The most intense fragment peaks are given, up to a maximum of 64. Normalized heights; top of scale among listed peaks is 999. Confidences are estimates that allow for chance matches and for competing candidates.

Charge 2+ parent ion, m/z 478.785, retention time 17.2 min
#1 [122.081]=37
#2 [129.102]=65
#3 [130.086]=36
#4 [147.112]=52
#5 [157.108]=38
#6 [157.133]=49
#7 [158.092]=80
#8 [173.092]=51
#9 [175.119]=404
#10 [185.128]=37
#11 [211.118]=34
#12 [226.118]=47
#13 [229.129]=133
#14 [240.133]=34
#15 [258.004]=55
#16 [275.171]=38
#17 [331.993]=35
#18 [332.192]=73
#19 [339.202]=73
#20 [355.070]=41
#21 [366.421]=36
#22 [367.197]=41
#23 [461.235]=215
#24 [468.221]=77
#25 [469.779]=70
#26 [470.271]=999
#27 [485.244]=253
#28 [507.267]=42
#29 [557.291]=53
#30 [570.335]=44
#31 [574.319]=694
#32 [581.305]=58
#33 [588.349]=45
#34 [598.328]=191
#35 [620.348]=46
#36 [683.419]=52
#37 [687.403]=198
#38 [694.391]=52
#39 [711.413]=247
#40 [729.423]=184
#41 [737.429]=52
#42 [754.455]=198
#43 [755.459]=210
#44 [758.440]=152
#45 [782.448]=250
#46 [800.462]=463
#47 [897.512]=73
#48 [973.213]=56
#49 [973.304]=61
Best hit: RAQELLAR - 0.99
Monoisotopic mass: 955.5563 Da | Intensity explained: 60% | Bond coverage: 6 of 7 | Protein match: Uncharacterized protein (SS50377_18679, V6LBK3) | Location: 18-25 | Organism: Spironucleus salmonicida | Observed mass: 955.555 Da | Order not shown by the fragments: Q3-E4
Peak assignments:
470.27 → parent-17^2
800.46 → y(7)
175.12 → y(1)
485.24 → b(4)
782.45 → b(7)
711.41 → b(6)
754.46 → a(7)
598.33 → b(5)
729.42 → y(6)
229.13 → y(2)-17
158.09 → y(1)-17
468.22 → b(4)-17
469.78 → parent-18^2
581.31 → b(5)-17
683.42 → a(6)
694.39 → b(6)-17
157.13 → int. LA-28
570.34 → a(5)
157.11 → y(1)-18
185.13 → int. LA
211.12 → b(2)-17
Apparently also in the isolation window: EAAIIEGQK (2+), giving y(1) 147.11, y(2) 275.17, y(3) 332.19, y(4) 461.24, y(5) 574.32, y(6) 687.40, y(7) 758.44

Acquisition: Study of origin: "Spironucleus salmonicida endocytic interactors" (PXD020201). The origin of the sample is Spironucleus salmonicida. Experimental condition: extract: native anti-HA co-immunoprecipitation eluate. Digest: trypsin. Spectra were acquired on Orbitrap Fusion Lumos.